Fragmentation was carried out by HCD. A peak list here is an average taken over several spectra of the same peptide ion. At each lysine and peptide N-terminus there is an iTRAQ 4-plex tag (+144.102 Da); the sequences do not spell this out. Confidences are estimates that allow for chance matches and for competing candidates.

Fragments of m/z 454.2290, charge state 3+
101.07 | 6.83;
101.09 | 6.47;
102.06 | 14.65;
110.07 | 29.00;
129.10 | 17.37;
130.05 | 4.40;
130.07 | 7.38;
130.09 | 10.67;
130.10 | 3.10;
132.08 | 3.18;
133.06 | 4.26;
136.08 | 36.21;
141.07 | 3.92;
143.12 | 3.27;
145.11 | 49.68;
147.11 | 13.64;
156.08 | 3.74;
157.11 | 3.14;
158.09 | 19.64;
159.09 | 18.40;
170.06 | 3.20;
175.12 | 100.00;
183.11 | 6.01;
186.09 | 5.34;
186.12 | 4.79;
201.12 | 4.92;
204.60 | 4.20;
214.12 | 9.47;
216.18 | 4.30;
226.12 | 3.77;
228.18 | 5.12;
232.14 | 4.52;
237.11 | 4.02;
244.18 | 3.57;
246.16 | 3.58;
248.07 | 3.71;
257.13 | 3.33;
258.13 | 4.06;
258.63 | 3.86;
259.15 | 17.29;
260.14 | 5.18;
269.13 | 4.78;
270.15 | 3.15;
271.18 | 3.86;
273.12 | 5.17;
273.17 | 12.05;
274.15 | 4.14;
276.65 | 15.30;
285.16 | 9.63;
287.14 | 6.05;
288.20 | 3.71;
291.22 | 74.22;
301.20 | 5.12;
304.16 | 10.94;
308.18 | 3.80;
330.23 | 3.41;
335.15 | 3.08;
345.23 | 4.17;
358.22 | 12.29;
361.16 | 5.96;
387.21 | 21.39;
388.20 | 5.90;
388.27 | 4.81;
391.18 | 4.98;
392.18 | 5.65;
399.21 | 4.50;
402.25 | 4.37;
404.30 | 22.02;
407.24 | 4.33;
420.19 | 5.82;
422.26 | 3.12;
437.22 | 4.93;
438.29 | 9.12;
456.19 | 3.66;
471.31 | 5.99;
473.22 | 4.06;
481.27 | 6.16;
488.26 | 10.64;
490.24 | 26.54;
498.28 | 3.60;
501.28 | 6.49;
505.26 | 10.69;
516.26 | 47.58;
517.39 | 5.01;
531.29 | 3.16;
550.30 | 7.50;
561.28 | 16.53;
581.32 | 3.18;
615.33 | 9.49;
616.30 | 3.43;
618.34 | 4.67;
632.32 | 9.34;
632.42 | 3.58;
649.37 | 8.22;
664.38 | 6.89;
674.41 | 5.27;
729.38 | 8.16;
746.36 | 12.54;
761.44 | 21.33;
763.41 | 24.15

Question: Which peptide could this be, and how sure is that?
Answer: QNEVNAAWER, probability 0.99

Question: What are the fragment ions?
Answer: 101.07 -> imm(Q), 102.06 -> imm(E), 145.11 -> tag ion, 157.11 -> y1-18, 158.09 -> y1-17, 159.09 -> imm(W), 175.12 -> y1, 237.11 -> y3-17^2+, 257.13 -> int(NAA), 273.17 -> b1, 287.14 -> y2-17, 304.16 -> y2, 387.21 -> b2, 473.22 -> y3-17, 488.26 -> a3, 490.24 -> y3, 516.26 -> b3, 561.28 -> y4, 615.33 -> b4, 632.32 -> y5, 729.38 -> b5, 746.36 -> y6

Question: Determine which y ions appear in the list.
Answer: y1, y2, y3, y4, y5 and y6.

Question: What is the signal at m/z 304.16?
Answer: The peak at m/z 304.16 comes from y2, that is, the last 2 residues (ER), charge 1+.

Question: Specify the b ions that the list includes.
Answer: b1, b2, b3, b4 and b5.